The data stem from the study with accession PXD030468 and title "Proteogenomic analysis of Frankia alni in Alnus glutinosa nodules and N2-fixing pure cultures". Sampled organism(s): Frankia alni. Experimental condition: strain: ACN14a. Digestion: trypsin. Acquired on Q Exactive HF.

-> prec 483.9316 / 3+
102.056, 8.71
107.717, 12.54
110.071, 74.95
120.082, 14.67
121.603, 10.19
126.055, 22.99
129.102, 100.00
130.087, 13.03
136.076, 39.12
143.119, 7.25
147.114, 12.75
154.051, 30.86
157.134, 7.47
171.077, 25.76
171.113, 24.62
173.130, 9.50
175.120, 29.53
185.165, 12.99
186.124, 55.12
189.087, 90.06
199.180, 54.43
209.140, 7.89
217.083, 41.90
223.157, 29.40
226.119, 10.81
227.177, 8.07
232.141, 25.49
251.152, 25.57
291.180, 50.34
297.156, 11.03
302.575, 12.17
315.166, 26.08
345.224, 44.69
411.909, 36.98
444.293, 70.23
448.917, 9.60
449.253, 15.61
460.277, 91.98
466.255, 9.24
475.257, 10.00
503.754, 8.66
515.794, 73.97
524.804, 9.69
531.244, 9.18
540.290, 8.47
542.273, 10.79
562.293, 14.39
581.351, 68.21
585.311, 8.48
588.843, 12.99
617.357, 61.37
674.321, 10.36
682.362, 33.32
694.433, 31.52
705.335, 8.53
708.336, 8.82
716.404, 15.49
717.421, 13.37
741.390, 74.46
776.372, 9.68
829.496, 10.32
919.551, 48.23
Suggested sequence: SEGKEPQLHVIGR, 0.99
Mods: none
Theoretical neutral mass: 1448.7736 Da
Bond coverage: 10 of 12
Source protein: ATP synthase gamma chain (atpG, Q0RDB3)
Location: 85-97
Taxon: Frankia alni
Neutral mass: 1448.773 Da
Order not shown by the fragments: S1-E2, P6-Q7
Peak identities:
102.056, 8.71 (imm E)
107.717, 12.54 (unknown)
110.071, 74.95 (imm H)
120.082, 14.67 (unknown)
121.603, 10.19 (unknown)
126.055, 22.99 (unknown)
129.102, 100.00 (unknown)
130.087, 13.03 (unknown)
136.076, 39.12 (unknown)
143.119, 7.25 (internal IG-CO)
147.114, 12.75 (unknown)
154.051, 30.86 (unknown)
157.134, 7.47 (unknown)
171.077, 25.76 (unknown)
171.113, 24.62 (internal IG)
173.130, 9.50 (unknown)
175.120, 29.53 (y_1)
185.165, 12.99 (unknown)
186.124, 55.12 (internal GK)
189.087, 90.06 (a_2)
199.180, 54.43 (unknown)
209.140, 7.89 (unknown)
217.083, 41.90 (b_2)
223.157, 29.40 (internal LH-CO)
226.119, 10.81 (internal PQ)
227.177, 8.07 (unknown)
232.141, 25.49 (y_2)
251.152, 25.57 (internal LH)
291.180, 50.34 (y_5++)
297.156, 11.03 (internal EGK-H2O)
302.575, 12.17 (unknown)
315.166, 26.08 (internal EGK)
345.224, 44.69 (y_3)
411.909, 36.98 (y_11+++)
444.293, 70.23 (y_4)
448.917, 9.60 (unknown)
449.253, 15.61 (unknown)
460.277, 91.98 (y_8++)
466.255, 9.24 (unknown)
475.257, 10.00 (unknown)
503.754, 8.66 (b_9++)
515.794, 73.97 (y_9-H2O++)
524.804, 9.69 (y_9++)
531.244, 9.18 (b_5)
540.290, 8.47 (unknown)
542.273, 10.79 (unknown)
562.293, 14.39 (unknown)
581.351, 68.21 (y_5)
585.311, 8.48 (unknown)
588.843, 12.99 (y_10++)
617.357, 61.37 (y_11++)
674.321, 10.36 (unknown)
682.362, 33.32 (unknown)
694.433, 31.52 (y_6)
705.335, 8.53 (unknown)
708.336, 8.82 (unknown)
716.404, 15.49 (unknown)
717.421, 13.37 (unknown)
741.390, 74.46 (unknown)
776.372, 9.68 (unknown)
829.496, 10.32 (unknown)
919.551, 48.23 (y_8)